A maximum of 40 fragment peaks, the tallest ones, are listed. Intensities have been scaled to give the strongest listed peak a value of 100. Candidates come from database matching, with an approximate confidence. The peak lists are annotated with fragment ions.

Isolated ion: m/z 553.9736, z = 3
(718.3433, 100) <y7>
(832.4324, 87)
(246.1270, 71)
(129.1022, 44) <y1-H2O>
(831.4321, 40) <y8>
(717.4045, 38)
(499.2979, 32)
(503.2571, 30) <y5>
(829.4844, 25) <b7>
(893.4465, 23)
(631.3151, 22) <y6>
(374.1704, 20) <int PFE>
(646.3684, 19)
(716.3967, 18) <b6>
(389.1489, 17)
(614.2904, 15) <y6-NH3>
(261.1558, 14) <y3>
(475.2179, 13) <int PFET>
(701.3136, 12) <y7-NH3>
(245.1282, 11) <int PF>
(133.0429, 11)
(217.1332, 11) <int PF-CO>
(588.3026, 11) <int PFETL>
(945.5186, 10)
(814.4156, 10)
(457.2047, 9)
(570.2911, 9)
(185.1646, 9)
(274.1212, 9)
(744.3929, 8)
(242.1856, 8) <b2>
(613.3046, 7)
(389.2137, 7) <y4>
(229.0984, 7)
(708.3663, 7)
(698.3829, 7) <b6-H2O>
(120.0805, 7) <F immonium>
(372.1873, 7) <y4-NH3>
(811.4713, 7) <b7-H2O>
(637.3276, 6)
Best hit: LKPFETLLSQNQGGK
Est. probability: 99%
Alternative assignments: none
PTMs: none; Molecular formula: C74H122N20O23; Theoretical neutral mass: 1658.8992 Da; Error: -0.1 ppm; Share of listed intensity explained: 53%; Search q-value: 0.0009; Stretches of unproven order: L1-K2, P3-T6, G13-K15

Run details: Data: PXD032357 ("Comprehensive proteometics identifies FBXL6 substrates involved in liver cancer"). Biological source: Mus musculus. Recorded for this sample: material: liver tissue; health: hepatocellular carcinoma. Enzyme: trypsin. Acquired on Orbitrap Fusion with HCD.